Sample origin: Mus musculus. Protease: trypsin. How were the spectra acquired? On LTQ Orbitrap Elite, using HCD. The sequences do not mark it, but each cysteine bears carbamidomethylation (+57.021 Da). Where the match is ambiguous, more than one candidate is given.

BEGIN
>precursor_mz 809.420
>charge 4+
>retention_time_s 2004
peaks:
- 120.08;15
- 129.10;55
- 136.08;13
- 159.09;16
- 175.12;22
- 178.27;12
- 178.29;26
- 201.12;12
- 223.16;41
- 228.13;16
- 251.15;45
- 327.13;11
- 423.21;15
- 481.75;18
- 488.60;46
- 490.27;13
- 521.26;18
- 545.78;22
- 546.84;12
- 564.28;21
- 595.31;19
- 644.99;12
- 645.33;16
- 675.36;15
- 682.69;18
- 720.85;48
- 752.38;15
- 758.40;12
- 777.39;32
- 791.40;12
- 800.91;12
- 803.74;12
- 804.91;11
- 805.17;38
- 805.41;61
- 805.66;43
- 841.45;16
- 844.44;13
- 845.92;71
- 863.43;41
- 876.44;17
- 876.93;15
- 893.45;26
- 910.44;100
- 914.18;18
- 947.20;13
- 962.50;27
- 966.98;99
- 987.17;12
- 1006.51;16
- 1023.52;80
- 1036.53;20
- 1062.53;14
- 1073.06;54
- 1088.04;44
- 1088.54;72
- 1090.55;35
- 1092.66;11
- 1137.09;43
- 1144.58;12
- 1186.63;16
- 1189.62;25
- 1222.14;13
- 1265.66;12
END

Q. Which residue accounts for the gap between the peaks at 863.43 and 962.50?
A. The gap amounts to 99.07; the matching residue is valine (V) at residue mass 99.07.

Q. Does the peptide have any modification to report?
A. None to report.

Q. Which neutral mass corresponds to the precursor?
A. Neutral mass: 3233.651 Da; formula: (m/z − 1.00728) × 4.

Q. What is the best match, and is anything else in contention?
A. KFDVNTSAVQVLIEHIGNLDRAYEFAER
Confidence in the match: 0.99

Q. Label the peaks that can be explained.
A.
  175.12 y(1)
  521.26 y(8)++
  720.85 y(12)++
  777.39 y(13)++
  845.92 y(14)++
  564.28 y(14)+++
  910.44 y(15)++
  966.98 y(16)++
  644.99 y(16)+++
  1023.52 y(17)++
  682.69 y(17)+++
  1073.06 y(18)++
  1137.09 y(19)++
  1186.63 y(20)++
  1222.14 y(21)++
  1265.66 y(22)++
  987.17 y(26)+++
  490.27 b(4)
  863.43 b(8)
  962.50 b(9)
  481.75 b(9)++
  1090.55 b(10)
  545.78 b(10)++
  1189.62 b(11)
  595.31 b(11)++
  841.45 b(15)++
  423.21 b(8)-H2O++
  804.91 precursor-H2O++++
  805.17 precursor-NH3++++
  223.16 internal HI-CO
  228.13 internal VQ
  251.15 internal HI
  120.08 imm(F)
  136.08 imm(Y)
  805.41 precursor-NH3++++ M+1
  805.66 precursor-NH3++++ M+2

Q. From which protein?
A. Clathrin heavy chain 1 (Cltc, Q68FD5), residues 1074 to 1101; it is shared, with other genes numbering 1.

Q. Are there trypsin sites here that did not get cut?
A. 2 skipped, after K1 and R21.

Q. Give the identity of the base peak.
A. The annotation at m/z 910.44 is y(15)++, which stands for the last 15 residues (EHIGNLDRAYEFAER), charge 2+.